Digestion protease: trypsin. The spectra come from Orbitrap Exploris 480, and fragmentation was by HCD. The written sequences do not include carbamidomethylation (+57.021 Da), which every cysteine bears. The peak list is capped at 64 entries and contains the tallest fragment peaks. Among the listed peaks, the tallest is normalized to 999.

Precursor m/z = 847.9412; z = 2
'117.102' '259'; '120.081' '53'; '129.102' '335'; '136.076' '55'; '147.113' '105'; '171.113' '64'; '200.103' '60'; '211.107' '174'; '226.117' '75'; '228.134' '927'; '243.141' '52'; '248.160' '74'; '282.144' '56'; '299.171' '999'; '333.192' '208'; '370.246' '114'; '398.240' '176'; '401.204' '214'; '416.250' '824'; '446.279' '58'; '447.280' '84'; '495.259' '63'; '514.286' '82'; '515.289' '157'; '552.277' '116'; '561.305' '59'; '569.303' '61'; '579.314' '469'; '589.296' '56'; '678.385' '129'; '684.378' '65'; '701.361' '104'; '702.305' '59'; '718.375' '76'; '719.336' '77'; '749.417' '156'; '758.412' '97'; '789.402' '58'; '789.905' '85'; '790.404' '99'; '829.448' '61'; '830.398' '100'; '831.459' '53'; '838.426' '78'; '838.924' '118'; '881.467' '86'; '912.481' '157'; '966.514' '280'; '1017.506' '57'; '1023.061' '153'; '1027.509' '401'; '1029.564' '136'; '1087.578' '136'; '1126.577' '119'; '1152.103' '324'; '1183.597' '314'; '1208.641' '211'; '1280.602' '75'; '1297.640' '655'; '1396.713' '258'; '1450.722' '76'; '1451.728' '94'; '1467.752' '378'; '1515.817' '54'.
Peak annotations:
- y1, 147.113
- y2, 248.160
- y4, 416.250
- y5, 579.314
- y6, 678.385
- y7, 749.417
- y8, 912.481
- y9, 1027.509
- y10, 1126.577
- y11, 1183.597
- y12, 1297.640
- y13, 1396.713
- y14, 1467.752
- b2, 228.134
- b3, 299.171
- b4, 398.240
- b6, 569.303
- b10, 1017.506
- y1-H2O, 129.102
- y5-H2O, 561.305
- y14-NH3, 1450.722
- y15-H2O++, 789.402
- b2-NH3, 211.107
- b3-NH3, 282.144
- b5-NH3, 495.259
- b6-NH3, 552.277
- a4, 370.246
- int AV, 171.113
- int QA, 200.103
- imm Y, 136.076
- y15-H2O++ iso1, 789.905
- y15-H2O++ iso2, 790.404
- y14-NH3 iso1, 1451.728
Top hit: VQAVNGVDYAVYPATK [very high, 99%]
Mods: none; Formula: C77H119N19O24; Theoretical neutral mass: 1693.8675 Da; Mass error: +0.2 ppm; Matched intensity: 68%; Source protein: Ion-translocating oxidoreductase complex subunit G (rnfG, A0A3E4KRL9); Location: 66-81; Residues whose order the peaks leave open: V1-Q2, P13-A14